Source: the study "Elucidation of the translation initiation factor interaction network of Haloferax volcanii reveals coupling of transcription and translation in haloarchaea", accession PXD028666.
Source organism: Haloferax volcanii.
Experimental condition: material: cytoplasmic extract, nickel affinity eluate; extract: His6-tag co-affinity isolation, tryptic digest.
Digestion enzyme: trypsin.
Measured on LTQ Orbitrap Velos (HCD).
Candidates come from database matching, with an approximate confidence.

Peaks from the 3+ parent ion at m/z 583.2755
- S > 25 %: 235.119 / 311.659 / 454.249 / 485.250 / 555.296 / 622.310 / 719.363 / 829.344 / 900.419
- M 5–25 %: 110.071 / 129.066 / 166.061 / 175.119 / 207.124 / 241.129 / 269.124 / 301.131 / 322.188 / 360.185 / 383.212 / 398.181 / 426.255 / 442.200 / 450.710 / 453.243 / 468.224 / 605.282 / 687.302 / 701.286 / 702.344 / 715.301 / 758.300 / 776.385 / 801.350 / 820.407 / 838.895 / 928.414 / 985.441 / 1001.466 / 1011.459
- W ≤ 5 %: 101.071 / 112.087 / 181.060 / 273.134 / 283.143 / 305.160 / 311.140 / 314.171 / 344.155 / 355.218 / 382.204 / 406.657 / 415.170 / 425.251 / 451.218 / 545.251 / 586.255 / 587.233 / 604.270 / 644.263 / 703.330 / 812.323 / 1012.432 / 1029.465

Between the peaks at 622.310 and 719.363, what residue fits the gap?
Spacing 97.053 -> proline (P), residue mass 97.053.

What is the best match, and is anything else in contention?
AGGDREENVTPHYFR - 99%

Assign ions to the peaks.
y5 = 719.363, b8 = 829.344, int(PH) = 235.119, y4 = 622.310, y3 = 485.250, a9 = 900.419, y4++ = 311.659, b7 = 715.301, y1 = 175.119, imm H = 110.071, y5++ = 360.185, y6 = 820.407, b9 = 928.414, a10 = 1001.466, int(PH-CO) = 207.124, a8 = 801.350, int(HY) = 301.131, y2 = 322.188, a7 = 687.302, int(PHY) = 398.181, y4-NH3 = 605.282, y3-NH3 = 468.224, b2 = 129.066, y14++ = 838.895, int(HY-CO) = 273.134, imm R-NH3 = 112.087, b10 = 1029.465, int(YF-CO) = 283.143, y2-NH3 = 305.160, int(YF) = 311.140, b8-NH3 = 812.323, int(PHYF) = 545.251, b6 = 586.255, a2 = 101.071, b10-NH3 = 1012.432

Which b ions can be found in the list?
b2, b6, b7, b8, b9 and b10.

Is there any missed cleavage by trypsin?
n = 1; after R5.

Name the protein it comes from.
Tyrosine-type recombinase/integrase (FQA18_14100, A0A558G8F3), residues 283 to 297; number of other genes with the same peptide: 1.

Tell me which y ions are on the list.
y1, y2, y3, y4, y5, y6 and y14.